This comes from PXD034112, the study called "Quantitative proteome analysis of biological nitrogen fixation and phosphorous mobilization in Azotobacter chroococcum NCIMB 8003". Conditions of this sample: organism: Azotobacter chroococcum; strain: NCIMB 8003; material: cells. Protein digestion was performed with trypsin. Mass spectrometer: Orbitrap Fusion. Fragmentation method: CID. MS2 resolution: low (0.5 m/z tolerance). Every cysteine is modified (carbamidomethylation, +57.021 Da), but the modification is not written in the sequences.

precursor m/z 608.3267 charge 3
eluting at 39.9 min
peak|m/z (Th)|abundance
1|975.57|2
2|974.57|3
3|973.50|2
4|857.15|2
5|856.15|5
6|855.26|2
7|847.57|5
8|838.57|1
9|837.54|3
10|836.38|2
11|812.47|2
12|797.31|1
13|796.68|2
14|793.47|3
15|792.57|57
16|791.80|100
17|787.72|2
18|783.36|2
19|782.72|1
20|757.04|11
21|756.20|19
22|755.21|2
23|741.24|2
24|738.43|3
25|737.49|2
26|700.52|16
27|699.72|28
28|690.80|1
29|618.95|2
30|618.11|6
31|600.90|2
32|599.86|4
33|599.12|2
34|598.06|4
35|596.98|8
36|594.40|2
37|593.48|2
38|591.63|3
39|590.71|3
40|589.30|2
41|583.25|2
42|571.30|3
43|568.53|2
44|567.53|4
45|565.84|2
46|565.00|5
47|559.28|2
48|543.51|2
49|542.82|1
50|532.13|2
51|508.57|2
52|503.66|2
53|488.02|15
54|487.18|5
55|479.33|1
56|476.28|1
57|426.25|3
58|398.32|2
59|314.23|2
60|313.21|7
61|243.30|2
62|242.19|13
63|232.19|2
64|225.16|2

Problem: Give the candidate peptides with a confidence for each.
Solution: IQALYTATATATGGRDGR
Estimated confidence: high

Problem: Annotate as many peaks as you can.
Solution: 791.80 -> y16++ | 699.72 -> y14++ | 756.20 -> y15++ | 242.19 -> b2 | 313.21 -> b3 | 618.11 -> y13++ | 567.53 -> y12++ | 571.30 -> b5-H2O | 426.25 -> b4 | 225.16 -> b2-NH3 | 589.30 -> b5

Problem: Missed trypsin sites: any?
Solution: Cleavage was missed after R15, for a total of 1.

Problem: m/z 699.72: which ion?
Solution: The signal at m/z 699.72 is annotated y14++: the last 14 residues (YTATATATGGRDGR), charge 2+.